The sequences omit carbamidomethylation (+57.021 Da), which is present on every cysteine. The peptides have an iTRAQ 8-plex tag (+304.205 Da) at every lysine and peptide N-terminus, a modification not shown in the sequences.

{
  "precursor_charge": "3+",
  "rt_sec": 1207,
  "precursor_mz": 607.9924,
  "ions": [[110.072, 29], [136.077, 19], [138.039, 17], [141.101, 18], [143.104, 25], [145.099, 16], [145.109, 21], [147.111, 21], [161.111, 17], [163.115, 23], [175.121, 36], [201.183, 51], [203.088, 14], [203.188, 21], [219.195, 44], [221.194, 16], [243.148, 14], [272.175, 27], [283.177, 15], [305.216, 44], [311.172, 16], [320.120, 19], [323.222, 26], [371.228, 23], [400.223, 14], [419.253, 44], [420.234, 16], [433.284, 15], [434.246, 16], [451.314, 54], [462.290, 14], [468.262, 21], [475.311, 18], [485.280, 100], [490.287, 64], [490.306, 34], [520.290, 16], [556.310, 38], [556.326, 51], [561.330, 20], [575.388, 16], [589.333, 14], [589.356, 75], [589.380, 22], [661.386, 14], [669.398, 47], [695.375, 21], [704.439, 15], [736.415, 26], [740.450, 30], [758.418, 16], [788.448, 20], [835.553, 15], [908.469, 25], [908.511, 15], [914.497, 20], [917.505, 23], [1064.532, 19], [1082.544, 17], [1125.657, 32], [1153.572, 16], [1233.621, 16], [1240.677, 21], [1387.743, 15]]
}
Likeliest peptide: NAVFGDSSALAPGGVR [high, 99%]
Molecular formula: C72[13C]7H128N23[15N]O25
Explained intensity: 40%
Bonds covered: 10 of 15
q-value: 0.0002
Precursor neutral mass: 1820.955 Da
Annotation: y5 at 485.280 | b3 at 589.356 | b2 at 490.287 | y6 at 556.326 | y7 at 669.398 | b1 at 419.253 | y1 at 175.121 | y8 at 740.450 | b4 at 736.415 | b6 at 908.469 | y5-NH3 at 468.262 | y10 at 914.497 | int. FGD at 320.120 | b8-H2O at 1064.532 | b8 at 1082.544 | y13 at 1233.621 | int. PGGV at 311.172 | b9 at 1153.572 | a2 at 462.290 | y5²⁺ at 243.148

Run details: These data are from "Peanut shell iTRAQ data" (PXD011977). The sample comes from Arachis hypogaea. The sample: run type: fraction series; material: shell; extract: high-pH reversed-phase peptide fraction; itraq channels: mixed treatment conditions. Protease used: trypsin. The peptides were measured on TripleTOF 5600.